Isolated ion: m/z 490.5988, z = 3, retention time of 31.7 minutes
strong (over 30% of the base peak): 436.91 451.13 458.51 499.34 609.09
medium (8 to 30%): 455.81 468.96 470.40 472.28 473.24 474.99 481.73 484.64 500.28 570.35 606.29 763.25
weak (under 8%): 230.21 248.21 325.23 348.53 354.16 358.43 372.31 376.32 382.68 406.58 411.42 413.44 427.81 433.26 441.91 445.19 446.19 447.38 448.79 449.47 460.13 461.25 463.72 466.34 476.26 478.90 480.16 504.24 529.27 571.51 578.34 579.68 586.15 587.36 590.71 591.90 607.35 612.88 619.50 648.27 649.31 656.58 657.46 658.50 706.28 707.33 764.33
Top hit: [TMT6plex]-SFGGAGGHAPGVAR (confidence 0.99)
Formula: C61[13C]4H101N20[15N]O18 | Theoretical neutral mass: 1468.7738 Da | Precursor error: +0.5 ppm | Cleavages seen: 5 of 13 | From protein: Heterogeneous nuclear ribonucleoprotein M (HNRNPM, P52272) | Location: 637-650 | Taxon: Homo sapiens | Precursor neutral mass: 1468.775 Da | Order not fixed by the main ion series: S1-G4, A5-G6, P10-R14
Peak identities: 499.34 y5, 570.35 y6, 578.34 b4, 706.28 b6, 763.25 b7, 451.13 b8++, 484.64 precursor-H2O+++, 500.28 y5 13C, 571.51 y6 13C

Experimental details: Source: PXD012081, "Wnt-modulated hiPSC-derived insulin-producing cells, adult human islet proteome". Species: Homo sapiens. Sample conditions: run type: fraction series; material: hiPSC-derived pancreatic endocrine cells and adult pancreatic islets (mixed in TMT pool); extract: basic pH reversed-phase peptide fraction. Digestion enzyme: trypsin. Setup: Orbitrap Fusion, CID. Low-resolution MS/MS; allow 0.5 m/z on fragment masses.